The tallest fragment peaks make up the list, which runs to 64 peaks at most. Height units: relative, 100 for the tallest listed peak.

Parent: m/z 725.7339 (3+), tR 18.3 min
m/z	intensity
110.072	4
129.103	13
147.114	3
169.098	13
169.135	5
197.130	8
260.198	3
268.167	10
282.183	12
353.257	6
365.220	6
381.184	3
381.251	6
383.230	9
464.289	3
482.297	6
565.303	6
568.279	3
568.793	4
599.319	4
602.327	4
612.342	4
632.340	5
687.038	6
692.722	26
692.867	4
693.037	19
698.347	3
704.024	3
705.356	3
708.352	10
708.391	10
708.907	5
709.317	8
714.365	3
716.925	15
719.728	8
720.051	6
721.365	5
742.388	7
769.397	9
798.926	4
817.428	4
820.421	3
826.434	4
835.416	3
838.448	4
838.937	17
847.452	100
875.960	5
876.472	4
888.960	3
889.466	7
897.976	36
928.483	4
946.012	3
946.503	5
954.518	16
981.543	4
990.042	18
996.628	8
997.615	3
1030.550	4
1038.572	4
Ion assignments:
y14++: 847.452
y15++: 897.976
y17++: 990.042
y14-NH3++: 838.937
y16++: 954.518
internal PA: 169.098
internal PAL: 282.183
b3+: 268.167
internal PALT: 383.230
parent-H2O+++: 719.728
b2+: 197.130
y12++: 742.388
y15-NH3++: 889.466
b4+: 381.251
b5+: 482.297
a4+: 353.257
a2+: 169.135
y10++: 632.340
y14-H2O++: 838.448
y13++: 798.926
b15-NH3++: 817.428
y18++: 1038.572
y11-NH3++: 705.356
b5-H2O+: 464.289
y16-NH3++: 946.012
Peptide: VPALTPLGYPNQERNPRPR, 90%
Formula: C96H155N31O27
Calculated mass: 2174.1709 Da
Error: +4.1 ppm
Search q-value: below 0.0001
Residues whose order the peaks leave open: G8-Y9, P10-R19

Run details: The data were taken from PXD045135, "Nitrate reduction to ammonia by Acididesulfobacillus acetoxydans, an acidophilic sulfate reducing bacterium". The analysed material came from Acididesulfobacillus acetoxydans. Sample conditions: strain: DSM 29876; material: cells; medium: anoxic basal medium with glycerol and yeast extract; time: mid-exponential phase; treatment: sulfate as electron acceptor (20 mM sulfate). Enzymatic digestion was performed using trypsin. MS2 spectra: HCD, acquired on Orbitrap Exploris 480.